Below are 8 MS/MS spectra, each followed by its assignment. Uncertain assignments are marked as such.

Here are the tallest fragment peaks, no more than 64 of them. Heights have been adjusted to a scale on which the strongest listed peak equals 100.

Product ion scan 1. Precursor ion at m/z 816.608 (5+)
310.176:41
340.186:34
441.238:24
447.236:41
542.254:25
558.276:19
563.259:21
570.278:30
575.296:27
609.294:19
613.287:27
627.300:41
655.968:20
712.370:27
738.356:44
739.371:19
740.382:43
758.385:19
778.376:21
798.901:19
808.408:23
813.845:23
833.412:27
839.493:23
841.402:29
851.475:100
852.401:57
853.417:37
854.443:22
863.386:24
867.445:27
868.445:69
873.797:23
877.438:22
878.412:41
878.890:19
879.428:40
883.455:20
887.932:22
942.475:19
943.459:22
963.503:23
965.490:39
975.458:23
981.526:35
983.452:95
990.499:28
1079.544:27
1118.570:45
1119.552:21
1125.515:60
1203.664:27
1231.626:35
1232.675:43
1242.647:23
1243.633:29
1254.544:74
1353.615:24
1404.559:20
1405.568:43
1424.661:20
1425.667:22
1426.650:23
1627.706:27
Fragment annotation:
y2 +YK 310.176
y3 +H 447.236
y4 +Q 575.296
y5 +Y 738.356
y6 +N 852.401
y7 +L 965.490
y8 +C(cam) 1125.515
y8 2+ 563.259
y9 +E 1254.544
y10 +V 1353.615
y11 +A 1424.661
y16 2+ 983.452
y16 3+ 655.968
b8 877.438
b9 +L 990.499
b10 +Q 1118.570
y4-NH3 558.276
int PLE 340.186
y11 iso1 1425.667
Likeliest peptide: IIPTLEEGLQLPSPTATSQLPLESDAVEC(cam)LNYQHYK and an aluminium ion in place of three protons (+23.958 Da), position not fixed by the fragments
ID confidence: 0.40
Alternatives: n/a

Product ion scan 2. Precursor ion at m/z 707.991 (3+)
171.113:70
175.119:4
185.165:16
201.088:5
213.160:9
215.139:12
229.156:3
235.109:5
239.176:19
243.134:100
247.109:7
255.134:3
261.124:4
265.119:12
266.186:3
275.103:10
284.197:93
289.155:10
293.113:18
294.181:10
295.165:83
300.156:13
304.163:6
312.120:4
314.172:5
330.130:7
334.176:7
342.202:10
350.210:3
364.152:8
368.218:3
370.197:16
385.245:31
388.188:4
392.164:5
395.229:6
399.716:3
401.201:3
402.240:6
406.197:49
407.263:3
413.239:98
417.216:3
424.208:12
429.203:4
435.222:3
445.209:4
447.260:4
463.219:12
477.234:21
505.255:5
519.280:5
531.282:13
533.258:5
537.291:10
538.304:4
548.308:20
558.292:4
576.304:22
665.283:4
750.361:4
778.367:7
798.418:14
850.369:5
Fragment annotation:
y2 +FK 294.181
y3 +I 407.263
y4 +M 538.304
y6 +PY 798.418
y6 2+ 399.716
b2 +VL 213.160
b6 665.283
b7 +I 778.367
a2 185.165
Likeliest peptide: VLQQGDIGEC(cam)AEPYMIFK with an aluminium ion in place of three protons (+23.958 Da); the site is not settled
ID confidence: 0.40
Alternatives: n/a

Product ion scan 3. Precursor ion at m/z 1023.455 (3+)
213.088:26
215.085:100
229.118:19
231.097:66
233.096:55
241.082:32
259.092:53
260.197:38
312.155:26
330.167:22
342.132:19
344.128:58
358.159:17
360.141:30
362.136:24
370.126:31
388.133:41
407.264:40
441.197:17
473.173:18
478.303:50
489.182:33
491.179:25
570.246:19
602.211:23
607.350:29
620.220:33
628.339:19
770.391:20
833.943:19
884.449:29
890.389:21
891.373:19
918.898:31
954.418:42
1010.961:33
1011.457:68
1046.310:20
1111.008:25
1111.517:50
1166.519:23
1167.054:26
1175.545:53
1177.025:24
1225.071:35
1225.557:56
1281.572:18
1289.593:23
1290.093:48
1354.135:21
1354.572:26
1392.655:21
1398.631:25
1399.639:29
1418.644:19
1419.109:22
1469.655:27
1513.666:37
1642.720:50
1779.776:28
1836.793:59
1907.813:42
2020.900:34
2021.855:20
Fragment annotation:
y2 +LK 260.197
y3 +F 407.264
y4 +A 478.303
y5 +E 607.350
y7 +NY 884.449
y12 1398.631
y13 +D 1513.666
y14 +E 1642.720
y15 +H 1779.776
y15 2+ 890.389
y16 +G 1836.793
y16 2+ 918.898
y17 +A 1907.813
y17 2+ 954.418
y18 +L 2020.900
y18 2+ 1010.961
y20 2+ +TV 1111.008
y21 2+ +E 1175.545
y22 2+ +V 1225.071
y24 2+ +EE 1354.135
y25 2+ +E 1418.644
b2 +MT 233.096
b3 +E 362.136
b4 +E 491.179
b5 +E 620.220
b12 1289.593
y21-H2O 2+ 1166.519
b2-H2O 215.085
b3-H2O 344.128
b4-H2O 473.173
b5-H2O 602.211
int TE-H2O 213.088
int EV 229.118
int TE 231.097
int EE-H2O 241.082
int EE 259.092
int VET-H2O 312.155
int VET 330.167
int TEE-H2O 342.132
int EEV 358.159
int TEE 360.141
int EEE-H2O 370.126
int EEE 388.133
int TEEE 489.182
y18 2+ iso1 1011.457
y20 2+ iso1 1111.517
y12 iso1 1399.639
Likeliest peptide: MTEEEVETVLAGHEDSN(-nh3)GC(cam)INYEAFLK
ID confidence: 0.65
Alternatives: n/a

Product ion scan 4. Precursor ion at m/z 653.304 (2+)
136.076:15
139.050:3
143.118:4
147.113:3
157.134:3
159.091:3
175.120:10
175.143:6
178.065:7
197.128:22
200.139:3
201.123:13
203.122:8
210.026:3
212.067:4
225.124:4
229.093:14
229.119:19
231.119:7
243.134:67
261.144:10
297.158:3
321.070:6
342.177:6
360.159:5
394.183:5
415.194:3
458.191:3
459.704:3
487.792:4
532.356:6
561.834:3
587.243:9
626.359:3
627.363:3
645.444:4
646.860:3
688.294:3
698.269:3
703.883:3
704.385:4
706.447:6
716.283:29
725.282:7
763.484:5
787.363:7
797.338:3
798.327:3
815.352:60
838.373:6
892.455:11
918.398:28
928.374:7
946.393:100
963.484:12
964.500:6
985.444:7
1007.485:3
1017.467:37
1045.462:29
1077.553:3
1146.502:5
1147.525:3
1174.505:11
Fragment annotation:
y2 +EL 261.144
b3 +EER 415.194
b5 +GD 587.243
b6 +E 716.283
b7 +V 815.352
b8 +M 946.393
b9 +V 1045.462
b10 +E 1174.505
y2-H2O 243.134
b6-H2O 698.269
b7-H2O 797.338
b7-NH3 798.327
b8-H2O 928.374
a6 688.294
a7 787.363
a8 918.398
a9 1017.467
a10 1146.502
int EV-CO 201.123
int EV 229.119
int EVM 360.159
Likeliest peptide: EERGDEVMVEL
ID confidence: 0.99
Alternatives: n/a

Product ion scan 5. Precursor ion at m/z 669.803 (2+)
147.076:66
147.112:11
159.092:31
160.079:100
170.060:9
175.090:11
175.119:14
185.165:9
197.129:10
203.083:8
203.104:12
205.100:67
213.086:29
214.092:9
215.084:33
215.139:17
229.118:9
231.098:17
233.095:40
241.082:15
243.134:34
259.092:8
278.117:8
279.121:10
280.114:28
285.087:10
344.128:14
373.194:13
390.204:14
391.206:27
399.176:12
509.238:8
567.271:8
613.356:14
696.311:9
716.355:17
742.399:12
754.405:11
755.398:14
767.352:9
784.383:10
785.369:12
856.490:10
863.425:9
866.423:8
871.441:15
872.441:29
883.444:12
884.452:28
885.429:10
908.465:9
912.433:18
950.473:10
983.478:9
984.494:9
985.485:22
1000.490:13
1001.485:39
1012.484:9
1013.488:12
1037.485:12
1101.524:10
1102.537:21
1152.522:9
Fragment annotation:
y1 +R 175.119
y6 716.355
y7 +F 863.425
y8 +S 950.473
y9 +S 1037.485
y10 +D 1152.522
imm(W) 159.092
Likeliest peptide: WDSSFC(cam)AVNPR
ID confidence: 0.80
Alternatives: n/a

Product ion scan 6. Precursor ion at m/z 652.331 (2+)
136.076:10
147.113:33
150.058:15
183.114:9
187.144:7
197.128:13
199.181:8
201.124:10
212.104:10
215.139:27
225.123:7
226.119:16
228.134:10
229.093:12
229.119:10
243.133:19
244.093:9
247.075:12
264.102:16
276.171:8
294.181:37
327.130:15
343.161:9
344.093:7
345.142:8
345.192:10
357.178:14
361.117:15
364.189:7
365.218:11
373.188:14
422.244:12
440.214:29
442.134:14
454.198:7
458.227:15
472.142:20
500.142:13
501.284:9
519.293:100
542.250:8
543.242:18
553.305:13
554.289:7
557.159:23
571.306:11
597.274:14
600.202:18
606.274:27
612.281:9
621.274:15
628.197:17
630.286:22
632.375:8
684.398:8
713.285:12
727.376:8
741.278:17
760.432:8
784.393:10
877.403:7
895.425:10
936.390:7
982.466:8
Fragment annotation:
y1 +M 150.058
y2 +N 264.102
b2 +LD 229.119
b3 +Q 357.178
b4 +T 458.227
b5 +L 571.306
b6 +L 684.398
y2-NH3 247.075
y3-NH3 361.117
b4-H2O 440.214
b5-H2O 553.305
b5-NH3 554.289
a2 201.124
Likeliest peptide: LDQTLLELNNM
ID confidence: 0.99
Alternatives: n/a

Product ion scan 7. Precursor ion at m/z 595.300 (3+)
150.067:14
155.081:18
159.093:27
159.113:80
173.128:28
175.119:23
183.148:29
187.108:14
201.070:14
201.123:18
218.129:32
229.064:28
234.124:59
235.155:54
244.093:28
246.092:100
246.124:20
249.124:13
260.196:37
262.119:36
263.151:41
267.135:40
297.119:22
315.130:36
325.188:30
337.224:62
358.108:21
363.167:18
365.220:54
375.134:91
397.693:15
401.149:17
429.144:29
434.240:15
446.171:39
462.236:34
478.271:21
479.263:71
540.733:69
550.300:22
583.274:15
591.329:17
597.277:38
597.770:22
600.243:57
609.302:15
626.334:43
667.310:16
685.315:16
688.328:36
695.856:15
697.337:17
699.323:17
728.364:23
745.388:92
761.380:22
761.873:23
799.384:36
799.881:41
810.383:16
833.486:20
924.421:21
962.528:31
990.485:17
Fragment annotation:
y2 +LK 260.196
y4 +SM 478.271
b9 2+ 540.733
b10 2+ +L 597.277
b12 2+ +LS 697.337
b12-H2O 2+ 688.328
b14-H2O 2+ 810.383
Likeliest peptide: ERENREGANLLSMLK with an aluminium ion in place of three protons (+23.958 Da) (unlocalised)
ID confidence: 0.40
Alternatives: n/a

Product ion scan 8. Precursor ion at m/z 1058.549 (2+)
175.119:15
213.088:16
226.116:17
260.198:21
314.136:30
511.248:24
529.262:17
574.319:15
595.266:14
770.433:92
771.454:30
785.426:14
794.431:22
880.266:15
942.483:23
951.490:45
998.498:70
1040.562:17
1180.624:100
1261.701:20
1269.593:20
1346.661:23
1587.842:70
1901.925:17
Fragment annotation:
y2 +LK 260.198
y5 +ANE 574.319
y7 +PV 770.433
y12 1261.701
y15 +PQT 1587.842
y15 2+ 794.431
b5 529.262
b13 1346.661
y15-H2O 2+ 785.426
y18-NH3 2+ 942.483
b5-H2O 511.248
int PD 213.088
int PDT 314.136
Likeliest peptide: SKPDTPQTSGTFVPVANELK
ID confidence: 0.90
Alternatives: n/a

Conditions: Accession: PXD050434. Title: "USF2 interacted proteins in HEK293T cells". The sample under study is from Homo sapiens. Recorded for this sample: strain: HEK293T; material: cells; genotype: overexpression of GFP-USF2; treatment: GFP-Trap pull-down (bait GFP-USF2); extract: GFP-Trap eluate. Proteins were cut into peptides with trypsin. Data were collected with HCD fragmentation on Orbitrap Exploris 240.